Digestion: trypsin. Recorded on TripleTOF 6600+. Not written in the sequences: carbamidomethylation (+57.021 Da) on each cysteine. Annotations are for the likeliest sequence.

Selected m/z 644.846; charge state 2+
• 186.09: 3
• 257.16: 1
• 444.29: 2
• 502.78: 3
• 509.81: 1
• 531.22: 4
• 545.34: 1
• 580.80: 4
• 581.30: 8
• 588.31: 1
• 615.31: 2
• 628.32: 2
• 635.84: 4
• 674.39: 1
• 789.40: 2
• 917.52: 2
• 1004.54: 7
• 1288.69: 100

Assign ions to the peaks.
parent 1288.69, y8 1004.54, parent-H2O²⁺ 635.84, y8²⁺ 502.78, b2 186.09, y6 789.40, b6 615.31, y7 917.52, y5 674.39, y4 545.34, a3 257.16

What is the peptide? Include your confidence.
ANVSKDELREK
Confidence: high, 99%

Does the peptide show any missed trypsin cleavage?
Missed cleavage count: 2; located after K5 and R9.

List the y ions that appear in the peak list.
y4, y5, y6, y7 and y8.